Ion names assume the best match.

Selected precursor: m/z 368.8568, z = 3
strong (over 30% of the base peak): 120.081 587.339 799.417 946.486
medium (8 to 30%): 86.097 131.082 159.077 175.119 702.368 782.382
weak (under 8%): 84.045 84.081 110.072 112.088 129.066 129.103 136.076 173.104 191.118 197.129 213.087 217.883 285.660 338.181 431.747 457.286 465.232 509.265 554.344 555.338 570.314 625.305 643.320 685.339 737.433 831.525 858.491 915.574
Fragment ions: [(112.09, "immonium R-NH3"), (120.08, "immonium F"), (131.08, "a2+"), (159.08, "b2+"), (175.12, "y1+"), (213.09, "int PD"), (285.66, "y5-NH3++"), (465.23, "y8-NH3++"), (509.27, "y9++"), (570.31, "y5-NH3+"), (587.34, "y5+"), (625.31, "int PDNAAR"), (685.34, "y6-NH3+"), (702.37, "y6+"), (782.38, "y7-NH3+"), (799.42, "y7+"), (946.49, "y8+")]
Rank 1: SAFPDNAARR (99%)
Modifications: none | Theoretical neutral mass: 1103.5472 Da | Explained intensity: 83% | Cleavages seen: 6 of 9 | Source protein: TNF receptor-associated factor 2 (TRAF2, Q12933) | Residues the ladder does not order: N6-R9

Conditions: Taxon: Homo sapiens. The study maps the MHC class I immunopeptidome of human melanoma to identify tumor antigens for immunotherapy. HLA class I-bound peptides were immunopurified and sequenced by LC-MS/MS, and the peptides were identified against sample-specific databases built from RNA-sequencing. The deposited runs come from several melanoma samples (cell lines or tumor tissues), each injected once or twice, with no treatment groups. The sample: extract: MHC class I immunoprecipitated peptides. Was there a digestion step? No, the peptides were measured without protease treatment. Instrument used: orbitrap.